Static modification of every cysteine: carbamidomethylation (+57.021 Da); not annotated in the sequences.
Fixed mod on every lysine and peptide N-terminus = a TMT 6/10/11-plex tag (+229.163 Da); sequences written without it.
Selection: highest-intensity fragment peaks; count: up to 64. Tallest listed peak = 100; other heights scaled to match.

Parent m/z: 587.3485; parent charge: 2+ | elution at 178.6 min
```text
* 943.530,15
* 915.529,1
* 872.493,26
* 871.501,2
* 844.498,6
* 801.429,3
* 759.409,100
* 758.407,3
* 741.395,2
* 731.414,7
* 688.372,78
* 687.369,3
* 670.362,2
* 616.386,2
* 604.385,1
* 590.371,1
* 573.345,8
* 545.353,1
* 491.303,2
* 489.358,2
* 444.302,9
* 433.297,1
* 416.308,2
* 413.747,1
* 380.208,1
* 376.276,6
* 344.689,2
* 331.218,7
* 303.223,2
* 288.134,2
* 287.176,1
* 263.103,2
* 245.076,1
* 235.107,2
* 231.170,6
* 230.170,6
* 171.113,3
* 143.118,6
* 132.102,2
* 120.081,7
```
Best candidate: TIEDAIAVL (prob. 99%)
Chemical formula: C50[13C]4H93N10[15N]O17
Mass error: -2.6 ppm
Explained intensity: 87%
Bonds covered: 8 of 8
Source protein: Coiled-coil domain-containing protein 124 (CCDC124, Q96CT7)
Position in protein: 146-154
Protein's organism: Homo sapiens
Residues the ladder does not order: none
Ion assignments:
```text
* 943.530,15 (b7)
* 915.529,1 (a7)
* 872.493,26 (b6)
* 871.501,2 (?)
* 844.498,6 (a6)
* 801.429,3 (?)
* 759.409,100 (b5)
* 758.407,3 (?)
* 741.395,2 (b5-H2O)
* 731.414,7 (a5)
* 688.372,78 (b4)
* 687.369,3 (?)
* 670.362,2 (b4-H2O)
* 616.386,2 (?)
* 604.385,1 (?)
* 590.371,1 (?)
* 573.345,8 (b3)
* 545.353,1 (a3)
* 491.303,2 (?)
* 489.358,2 (?)
* 444.302,9 (b2)
* 433.297,1 (?)
* 416.308,2 (a2)
* 413.747,1 (?)
* 380.208,1 (?)
* 376.276,6 (?)
* 344.689,2 (?)
* 331.218,7 (b1)
* 303.223,2 (a1)
* 288.134,2 (?)
* 287.176,1 (?)
* 263.103,2 (?)
* 245.076,1 (internal-ED)
* 235.107,2 (?)
* 231.170,6 (y2)
* 230.170,6 (intact tag)
* 171.113,3 (internal-AV)
* 143.118,6 (internal-AV-CO)
* 132.102,2 (y1)
* 120.081,7 (?)
```

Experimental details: Derived from Homo sapiens. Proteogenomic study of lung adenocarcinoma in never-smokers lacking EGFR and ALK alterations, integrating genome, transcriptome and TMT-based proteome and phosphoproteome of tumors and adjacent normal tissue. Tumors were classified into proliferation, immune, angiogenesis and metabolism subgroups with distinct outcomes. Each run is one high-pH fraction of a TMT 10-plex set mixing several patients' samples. Sample details: material: lung tissue; clinical group: never-smoker lung adenocarcinoma without EGFR or ALK alteration; extract: tryptic peptides, high-pH reversed-phase fraction, global proteome; fraction: 10. The sample was digested using trypsin. The instrument in this experiment was Q Exactive; ions were fragmented by HCD.